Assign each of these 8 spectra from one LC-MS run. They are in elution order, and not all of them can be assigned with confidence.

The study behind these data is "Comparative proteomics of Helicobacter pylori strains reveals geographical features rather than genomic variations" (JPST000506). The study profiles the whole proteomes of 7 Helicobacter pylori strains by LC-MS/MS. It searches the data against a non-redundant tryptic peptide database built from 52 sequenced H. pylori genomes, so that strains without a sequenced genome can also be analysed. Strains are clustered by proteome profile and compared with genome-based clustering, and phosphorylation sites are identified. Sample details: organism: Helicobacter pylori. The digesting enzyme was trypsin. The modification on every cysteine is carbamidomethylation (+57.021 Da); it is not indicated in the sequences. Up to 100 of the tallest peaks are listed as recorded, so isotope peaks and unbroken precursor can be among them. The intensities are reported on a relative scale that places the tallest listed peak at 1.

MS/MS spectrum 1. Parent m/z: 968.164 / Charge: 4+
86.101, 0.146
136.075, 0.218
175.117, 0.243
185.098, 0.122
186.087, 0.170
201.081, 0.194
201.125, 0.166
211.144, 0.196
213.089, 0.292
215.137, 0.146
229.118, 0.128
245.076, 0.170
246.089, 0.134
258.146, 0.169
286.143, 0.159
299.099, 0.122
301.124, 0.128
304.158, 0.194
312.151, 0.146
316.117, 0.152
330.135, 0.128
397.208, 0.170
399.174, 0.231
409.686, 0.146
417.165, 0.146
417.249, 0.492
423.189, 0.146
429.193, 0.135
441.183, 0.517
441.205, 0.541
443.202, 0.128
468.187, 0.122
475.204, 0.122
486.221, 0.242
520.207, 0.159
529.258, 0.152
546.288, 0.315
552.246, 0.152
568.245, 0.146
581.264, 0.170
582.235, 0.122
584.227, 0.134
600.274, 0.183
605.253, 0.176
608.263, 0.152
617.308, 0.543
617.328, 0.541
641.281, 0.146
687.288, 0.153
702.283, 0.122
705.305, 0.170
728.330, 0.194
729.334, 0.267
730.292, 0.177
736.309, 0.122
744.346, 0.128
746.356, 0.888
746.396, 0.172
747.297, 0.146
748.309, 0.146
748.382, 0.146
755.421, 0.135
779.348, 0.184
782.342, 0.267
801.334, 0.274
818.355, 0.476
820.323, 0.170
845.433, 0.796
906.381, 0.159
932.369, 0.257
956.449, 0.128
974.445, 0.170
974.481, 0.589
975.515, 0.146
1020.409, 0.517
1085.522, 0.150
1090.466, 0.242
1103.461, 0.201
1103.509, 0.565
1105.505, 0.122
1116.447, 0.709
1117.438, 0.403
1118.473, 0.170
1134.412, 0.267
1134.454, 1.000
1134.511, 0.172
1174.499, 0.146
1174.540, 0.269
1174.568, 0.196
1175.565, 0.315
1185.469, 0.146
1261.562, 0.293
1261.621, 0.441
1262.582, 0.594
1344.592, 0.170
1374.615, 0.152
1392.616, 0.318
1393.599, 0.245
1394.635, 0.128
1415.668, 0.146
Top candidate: APTTENFSSDNPLADEPDLDYANMSAEEVEAEIER 90%
Calculated monoisotopic mass: 3868.6745 Da
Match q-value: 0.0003
Protein match: histidine kinase (B0X56_07005, A0ABD6QVG8)
Precursor neutral mass: 3868.627 Da
Interpreted peaks: 175.117 -> y1; 304.158 -> y2; 417.249 -> y3; 546.288 -> y4; 617.328 -> y5; 746.356 -> y6; 845.433 -> y7; 974.481 -> y8; 1103.509 -> y9; 1174.568 -> y10; 1392.616 -> y12; 1374.615 -> b13; 529.258 -> y4-NH3; 729.334 -> y6-NH3; 956.449 -> y8-H2O; 1085.522 -> y9-H2O; 1344.592 -> y24-H2O++; 397.208 -> internal-PLAD; 136.075 -> immonium Y

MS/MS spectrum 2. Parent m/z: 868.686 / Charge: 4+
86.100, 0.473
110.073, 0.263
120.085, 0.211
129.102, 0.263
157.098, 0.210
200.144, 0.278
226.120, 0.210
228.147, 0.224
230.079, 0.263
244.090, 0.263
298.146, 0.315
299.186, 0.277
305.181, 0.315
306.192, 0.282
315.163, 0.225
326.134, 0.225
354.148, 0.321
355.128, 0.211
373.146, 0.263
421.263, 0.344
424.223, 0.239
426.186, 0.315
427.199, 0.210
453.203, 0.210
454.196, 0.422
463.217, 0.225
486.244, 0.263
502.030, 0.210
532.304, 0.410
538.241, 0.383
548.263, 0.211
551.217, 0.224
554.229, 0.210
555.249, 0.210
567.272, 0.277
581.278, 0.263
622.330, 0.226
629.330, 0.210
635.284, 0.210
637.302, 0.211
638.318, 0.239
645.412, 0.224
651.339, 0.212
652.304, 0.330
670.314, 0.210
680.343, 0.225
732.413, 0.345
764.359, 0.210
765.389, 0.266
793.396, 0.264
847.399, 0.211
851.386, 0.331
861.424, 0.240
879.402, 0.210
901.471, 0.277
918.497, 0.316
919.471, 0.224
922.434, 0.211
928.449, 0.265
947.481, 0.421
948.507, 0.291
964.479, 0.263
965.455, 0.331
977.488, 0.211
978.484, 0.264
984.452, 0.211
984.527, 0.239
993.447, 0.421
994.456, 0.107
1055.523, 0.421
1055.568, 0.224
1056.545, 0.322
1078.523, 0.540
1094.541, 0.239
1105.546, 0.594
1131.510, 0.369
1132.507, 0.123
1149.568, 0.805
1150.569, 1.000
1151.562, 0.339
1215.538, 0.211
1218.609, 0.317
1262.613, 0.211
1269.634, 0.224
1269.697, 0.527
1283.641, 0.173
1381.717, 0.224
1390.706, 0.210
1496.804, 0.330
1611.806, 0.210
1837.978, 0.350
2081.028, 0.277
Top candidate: GVENIHNSINALQQDVQDNLTIADHSLQVSAK 99%
Calculated monoisotopic mass: 3470.7390 Da
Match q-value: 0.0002
Protein match: Methyl-accepting chemotaxis transducer (TlpC) (BCM300_00091, A0A238GTF4)
Precursor neutral mass: 3470.715 Da
Interpreted peaks: 305.181 -> y3; 532.304 -> y5; 732.413 -> y7; 984.527 -> y9; 1055.568 -> y10; 1269.697 -> y12; 1496.804 -> y14; 1611.806 -> y15; 977.488 -> y18++; 1105.546 -> y20++; 157.098 -> b2; 764.359 -> b7; 851.386 -> b8; 964.479 -> b9; 1078.523 -> b10; 1149.568 -> b11; 1390.706 -> b13; 1056.545 -> b29+++; 861.424 -> y16-H2O++; 922.434 -> b17-NH3++; 129.102 -> a2; 315.163 -> internal-NSI; 110.073 -> immonium H; 1150.569 -> b11 13C

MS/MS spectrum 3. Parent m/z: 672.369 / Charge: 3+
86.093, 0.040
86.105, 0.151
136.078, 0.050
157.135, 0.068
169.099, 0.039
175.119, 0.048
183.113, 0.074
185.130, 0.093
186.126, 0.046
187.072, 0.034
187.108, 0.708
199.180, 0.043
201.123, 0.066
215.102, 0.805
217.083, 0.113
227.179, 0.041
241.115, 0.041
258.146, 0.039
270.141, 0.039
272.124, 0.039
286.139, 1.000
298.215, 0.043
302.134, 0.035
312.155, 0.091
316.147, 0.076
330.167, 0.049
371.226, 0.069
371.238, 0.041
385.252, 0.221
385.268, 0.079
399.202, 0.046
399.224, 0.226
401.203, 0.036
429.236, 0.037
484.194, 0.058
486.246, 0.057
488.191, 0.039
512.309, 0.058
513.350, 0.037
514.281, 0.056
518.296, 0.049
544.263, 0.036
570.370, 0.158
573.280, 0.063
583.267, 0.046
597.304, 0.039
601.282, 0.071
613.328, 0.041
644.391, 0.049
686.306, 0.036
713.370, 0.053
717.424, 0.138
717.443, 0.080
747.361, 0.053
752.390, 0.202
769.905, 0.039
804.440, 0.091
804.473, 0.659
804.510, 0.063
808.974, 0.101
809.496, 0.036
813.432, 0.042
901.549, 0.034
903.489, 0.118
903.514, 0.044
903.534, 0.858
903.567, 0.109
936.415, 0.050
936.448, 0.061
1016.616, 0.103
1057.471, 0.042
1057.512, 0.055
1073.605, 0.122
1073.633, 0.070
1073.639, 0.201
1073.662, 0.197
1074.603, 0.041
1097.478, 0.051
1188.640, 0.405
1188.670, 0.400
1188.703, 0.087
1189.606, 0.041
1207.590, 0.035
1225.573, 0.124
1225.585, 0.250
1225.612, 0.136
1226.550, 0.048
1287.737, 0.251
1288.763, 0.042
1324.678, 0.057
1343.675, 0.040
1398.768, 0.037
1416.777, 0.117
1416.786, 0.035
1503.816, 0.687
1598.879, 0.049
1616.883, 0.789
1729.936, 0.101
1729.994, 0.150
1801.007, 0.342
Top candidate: DVAILSEVDGIVSFGKPIR 99%
Calculated monoisotopic mass: 2014.1099 Da
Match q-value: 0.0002
Protein match: Bifunctional DNA-directed RNA polymerase subunit beta-beta' (rpoBC, O25806)
Precursor neutral mass: 2014.085 Da
Interpreted peaks: 175.119 -> y1; 385.252 -> y3; 513.350 -> y4; 570.370 -> y5; 717.443 -> y6; 804.473 -> y7; 903.534 -> y8; 1016.616 -> y9; 1073.639 -> y10; 1188.670 -> y11; 1287.737 -> y12; 1416.786 -> y13; 1503.816 -> y14; 1616.883 -> y15; 1729.994 -> y16; 1801.007 -> y17; 215.102 -> b2; 286.139 -> b3; 399.224 -> b4; 512.309 -> b5; 1398.768 -> y13-H2O; 1598.879 -> y15-H2O; 187.108 -> a2; 258.146 -> a3; 371.226 -> a4; 183.113 -> internal-LS-H2O; 201.123 -> internal-LS; 217.083 -> internal-SE; 272.124 -> internal-VDG; 312.155 -> internal-LSE-H2O; 316.147 -> internal-SEV; 330.167 -> internal-LSE; 429.236 -> internal-LSEV; 86.093 -> immonium L/I

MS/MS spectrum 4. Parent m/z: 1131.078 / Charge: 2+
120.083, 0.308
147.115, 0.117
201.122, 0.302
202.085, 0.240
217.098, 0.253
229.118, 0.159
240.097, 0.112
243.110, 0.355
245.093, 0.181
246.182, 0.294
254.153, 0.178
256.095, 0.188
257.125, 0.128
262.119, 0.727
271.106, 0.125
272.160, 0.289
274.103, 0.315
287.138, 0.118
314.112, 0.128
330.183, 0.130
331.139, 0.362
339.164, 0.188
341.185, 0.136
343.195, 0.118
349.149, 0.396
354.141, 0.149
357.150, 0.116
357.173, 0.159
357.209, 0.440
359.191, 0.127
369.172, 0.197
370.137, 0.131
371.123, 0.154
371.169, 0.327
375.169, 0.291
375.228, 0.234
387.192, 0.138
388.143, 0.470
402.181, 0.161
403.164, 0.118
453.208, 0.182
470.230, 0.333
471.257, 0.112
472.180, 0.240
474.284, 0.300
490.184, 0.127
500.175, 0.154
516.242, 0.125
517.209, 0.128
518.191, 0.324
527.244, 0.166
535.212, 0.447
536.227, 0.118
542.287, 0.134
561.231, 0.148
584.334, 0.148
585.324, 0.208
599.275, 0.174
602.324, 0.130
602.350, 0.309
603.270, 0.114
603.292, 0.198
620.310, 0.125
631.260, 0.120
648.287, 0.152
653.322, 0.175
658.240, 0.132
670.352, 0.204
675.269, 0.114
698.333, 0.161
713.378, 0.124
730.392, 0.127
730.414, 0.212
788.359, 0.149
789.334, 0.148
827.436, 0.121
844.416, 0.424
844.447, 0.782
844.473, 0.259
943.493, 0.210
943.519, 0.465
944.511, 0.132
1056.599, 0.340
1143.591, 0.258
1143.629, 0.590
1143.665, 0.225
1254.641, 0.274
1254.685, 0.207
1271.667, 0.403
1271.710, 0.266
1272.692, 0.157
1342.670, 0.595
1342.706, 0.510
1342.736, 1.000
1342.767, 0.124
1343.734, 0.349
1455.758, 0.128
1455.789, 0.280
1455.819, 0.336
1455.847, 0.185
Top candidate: FNSADISALAQSLVNQQVEVK 99%
Calculated monoisotopic mass: 2260.1699 Da
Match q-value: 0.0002
Precursor neutral mass: 2260.141 Da
Interpreted peaks: 147.115 -> y1; 246.182 -> y2; 375.228 -> y3; 474.284 -> y4; 602.350 -> y5; 730.414 -> y6; 844.447 -> y7; 943.519 -> y8; 1056.599 -> y9; 1143.629 -> y10; 1271.710 -> y11; 1342.736 -> y12; 1455.819 -> y13; 262.119 -> b2; 349.149 -> b3; 535.212 -> b5; 648.287 -> b6; 357.209 -> y3-H2O; 584.334 -> y5-H2O; 585.324 -> y5-NH3; 713.378 -> y6-NH3; 827.436 -> y7-NH3; 1254.685 -> y11-NH3; 245.093 -> b2-NH3; 331.139 -> b3-H2O; 402.181 -> b4-H2O; 403.164 -> b4-NH3; 517.209 -> b5-H2O; 518.191 -> b5-NH3; 631.260 -> b6-NH3; 788.359 -> b8-H2O; 789.334 -> b8-NH3; 201.122 -> internal-IS; 229.118 -> internal-DI; 243.110 -> internal-NQ; 257.125 -> internal-QQ; 272.160 -> internal-ISA; 274.103 -> internal-SAD; 343.195 -> internal-SALA; 371.169 -> internal-NQQ; 388.143 -> internal-NSAD; 120.083 -> immonium F; 1343.734 -> y12 13C

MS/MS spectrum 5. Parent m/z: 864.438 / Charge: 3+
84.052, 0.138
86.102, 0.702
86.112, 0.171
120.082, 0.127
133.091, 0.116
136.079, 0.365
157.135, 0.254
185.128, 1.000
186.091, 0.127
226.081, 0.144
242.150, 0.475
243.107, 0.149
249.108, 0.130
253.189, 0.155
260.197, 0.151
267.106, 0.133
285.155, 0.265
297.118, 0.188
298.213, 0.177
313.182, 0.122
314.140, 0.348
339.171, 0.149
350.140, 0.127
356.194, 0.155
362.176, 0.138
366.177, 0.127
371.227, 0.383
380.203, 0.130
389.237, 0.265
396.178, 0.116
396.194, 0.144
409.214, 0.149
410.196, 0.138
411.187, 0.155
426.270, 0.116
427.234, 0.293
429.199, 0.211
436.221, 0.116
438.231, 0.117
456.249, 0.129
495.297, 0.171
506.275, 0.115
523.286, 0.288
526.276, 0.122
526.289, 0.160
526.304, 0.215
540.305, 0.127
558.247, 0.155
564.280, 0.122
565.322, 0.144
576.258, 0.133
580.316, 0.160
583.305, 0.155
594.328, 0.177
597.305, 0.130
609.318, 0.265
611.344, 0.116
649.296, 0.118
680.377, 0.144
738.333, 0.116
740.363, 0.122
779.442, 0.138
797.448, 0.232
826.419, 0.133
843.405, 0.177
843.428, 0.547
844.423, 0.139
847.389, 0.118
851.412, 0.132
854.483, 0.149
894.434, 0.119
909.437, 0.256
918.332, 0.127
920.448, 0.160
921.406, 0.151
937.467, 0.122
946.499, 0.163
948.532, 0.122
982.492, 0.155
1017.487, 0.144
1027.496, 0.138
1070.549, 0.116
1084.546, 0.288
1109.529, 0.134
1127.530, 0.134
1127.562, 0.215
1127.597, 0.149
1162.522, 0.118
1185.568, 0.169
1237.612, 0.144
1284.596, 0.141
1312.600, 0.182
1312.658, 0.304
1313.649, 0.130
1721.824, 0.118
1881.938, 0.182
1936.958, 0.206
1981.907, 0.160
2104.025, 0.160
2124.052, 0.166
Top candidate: GIYPTETFVTAVGQGNIYADFLSK 90%
Calculated monoisotopic mass: 2590.2955 Da
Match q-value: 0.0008
Precursor neutral mass: 2590.292 Da
Interpreted peaks: 609.318 -> y5; 843.428 -> y7; 1070.549 -> y9; 1127.562 -> y10; 564.280 -> y10++; 1312.658 -> y12; 909.437 -> b8; 1109.529 -> b10; 1237.612 -> y11-H2O; 120.082 -> immonium F

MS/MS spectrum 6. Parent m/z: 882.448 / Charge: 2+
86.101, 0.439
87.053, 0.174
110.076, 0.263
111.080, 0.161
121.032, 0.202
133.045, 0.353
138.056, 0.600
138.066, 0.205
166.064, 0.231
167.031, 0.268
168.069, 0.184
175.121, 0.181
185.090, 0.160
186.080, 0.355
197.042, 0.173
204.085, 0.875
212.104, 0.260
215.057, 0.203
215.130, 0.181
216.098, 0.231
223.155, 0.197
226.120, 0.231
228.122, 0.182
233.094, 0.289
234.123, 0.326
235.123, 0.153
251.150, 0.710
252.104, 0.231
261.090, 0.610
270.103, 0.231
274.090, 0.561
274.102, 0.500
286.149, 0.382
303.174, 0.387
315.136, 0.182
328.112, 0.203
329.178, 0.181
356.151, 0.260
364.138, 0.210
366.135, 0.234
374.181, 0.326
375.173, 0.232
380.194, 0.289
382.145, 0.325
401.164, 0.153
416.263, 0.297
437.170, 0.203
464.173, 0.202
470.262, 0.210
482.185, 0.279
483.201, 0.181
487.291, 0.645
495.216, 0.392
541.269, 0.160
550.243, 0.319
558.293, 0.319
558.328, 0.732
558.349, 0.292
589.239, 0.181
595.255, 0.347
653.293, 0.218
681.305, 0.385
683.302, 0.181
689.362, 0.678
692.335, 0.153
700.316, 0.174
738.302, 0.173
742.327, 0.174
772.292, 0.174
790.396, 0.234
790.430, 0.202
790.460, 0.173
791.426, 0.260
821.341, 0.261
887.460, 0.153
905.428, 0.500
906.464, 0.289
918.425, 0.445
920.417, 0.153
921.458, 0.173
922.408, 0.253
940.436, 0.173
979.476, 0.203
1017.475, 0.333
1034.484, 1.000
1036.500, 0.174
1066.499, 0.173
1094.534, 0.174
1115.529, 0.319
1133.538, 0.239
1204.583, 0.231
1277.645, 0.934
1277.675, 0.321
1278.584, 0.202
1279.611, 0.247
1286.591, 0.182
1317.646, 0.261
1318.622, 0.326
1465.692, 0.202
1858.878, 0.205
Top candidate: EMLIPNLEMLELYR 90%
Calculated monoisotopic mass: 1762.8998 Da
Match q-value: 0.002
Precursor neutral mass: 1762.881 Da
Interpreted peaks: 175.121 -> y1; 1277.645 -> y10; 261.090 -> b2; 374.181 -> b3; 233.094 -> a2

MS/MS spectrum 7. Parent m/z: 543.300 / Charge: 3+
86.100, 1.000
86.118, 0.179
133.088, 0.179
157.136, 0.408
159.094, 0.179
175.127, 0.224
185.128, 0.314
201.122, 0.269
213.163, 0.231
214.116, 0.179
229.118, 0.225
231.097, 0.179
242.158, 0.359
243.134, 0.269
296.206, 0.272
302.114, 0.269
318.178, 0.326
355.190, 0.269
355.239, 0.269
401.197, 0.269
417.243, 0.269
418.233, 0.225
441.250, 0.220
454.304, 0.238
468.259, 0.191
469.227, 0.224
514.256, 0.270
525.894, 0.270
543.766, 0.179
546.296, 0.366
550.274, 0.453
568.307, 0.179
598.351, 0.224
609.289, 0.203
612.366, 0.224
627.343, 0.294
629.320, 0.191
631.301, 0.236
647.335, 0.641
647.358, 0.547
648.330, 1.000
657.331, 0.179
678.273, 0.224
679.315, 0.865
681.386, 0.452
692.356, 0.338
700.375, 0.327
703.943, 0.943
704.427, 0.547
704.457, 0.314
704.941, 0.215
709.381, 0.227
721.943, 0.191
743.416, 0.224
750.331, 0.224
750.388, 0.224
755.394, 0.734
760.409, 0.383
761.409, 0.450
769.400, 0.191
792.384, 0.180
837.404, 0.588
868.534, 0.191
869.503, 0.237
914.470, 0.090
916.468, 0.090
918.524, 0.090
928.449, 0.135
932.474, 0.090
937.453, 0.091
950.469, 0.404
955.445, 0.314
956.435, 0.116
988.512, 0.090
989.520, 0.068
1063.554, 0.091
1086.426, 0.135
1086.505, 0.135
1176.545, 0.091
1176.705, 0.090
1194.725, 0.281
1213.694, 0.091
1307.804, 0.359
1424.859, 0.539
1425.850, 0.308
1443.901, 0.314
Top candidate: AGILVWDLITEVNGK 98%
Calculated monoisotopic mass: 1626.8981 Da
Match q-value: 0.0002
Precursor neutral mass: 1626.878 Da
Interpreted peaks: 318.178 -> y3; 417.243 -> y4; 546.296 -> y5; 647.335 -> y6; 760.409 -> y7; 988.512 -> y9; 355.239 -> b4; 454.304 -> b5; 755.394 -> b7; 629.320 -> y6-H2O; 159.094 -> immonium W; 989.520 -> y9 13C

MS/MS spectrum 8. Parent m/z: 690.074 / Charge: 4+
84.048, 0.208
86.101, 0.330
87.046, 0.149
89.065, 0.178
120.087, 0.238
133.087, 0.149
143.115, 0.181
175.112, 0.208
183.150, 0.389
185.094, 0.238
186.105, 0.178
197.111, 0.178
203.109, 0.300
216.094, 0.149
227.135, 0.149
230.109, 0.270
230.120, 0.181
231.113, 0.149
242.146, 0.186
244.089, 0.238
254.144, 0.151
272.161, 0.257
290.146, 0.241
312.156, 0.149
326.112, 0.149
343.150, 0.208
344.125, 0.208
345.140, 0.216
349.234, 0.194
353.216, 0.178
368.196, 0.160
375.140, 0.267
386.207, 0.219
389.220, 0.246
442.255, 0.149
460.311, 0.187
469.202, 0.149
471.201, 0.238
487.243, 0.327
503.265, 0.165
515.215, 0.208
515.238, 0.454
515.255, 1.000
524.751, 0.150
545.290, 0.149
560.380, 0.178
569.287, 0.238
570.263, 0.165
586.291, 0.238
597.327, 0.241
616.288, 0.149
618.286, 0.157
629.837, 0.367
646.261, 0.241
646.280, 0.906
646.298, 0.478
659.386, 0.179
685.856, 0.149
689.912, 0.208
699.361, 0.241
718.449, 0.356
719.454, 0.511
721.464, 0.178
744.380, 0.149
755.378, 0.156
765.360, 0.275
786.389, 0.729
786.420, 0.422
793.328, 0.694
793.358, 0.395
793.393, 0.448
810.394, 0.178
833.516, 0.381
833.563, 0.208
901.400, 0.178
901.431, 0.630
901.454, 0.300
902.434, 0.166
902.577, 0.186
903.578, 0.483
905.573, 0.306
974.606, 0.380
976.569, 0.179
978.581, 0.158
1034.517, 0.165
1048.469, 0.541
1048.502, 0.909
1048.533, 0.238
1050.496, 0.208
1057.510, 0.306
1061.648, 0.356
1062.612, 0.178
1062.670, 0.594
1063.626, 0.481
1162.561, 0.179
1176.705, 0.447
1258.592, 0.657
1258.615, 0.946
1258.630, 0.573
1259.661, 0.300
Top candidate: TLQTEAQEFESAYQNNLKDLDATK 55%; alternatively something unlisted 45%
Precursor neutral mass: 2756.267 Da
Interpreted peaks: 1259.661 -> y11; 1057.510 -> y18++; 901.431 -> b8; 1048.502 -> b9; 1162.561 -> b20++; 902.434 -> b8 13C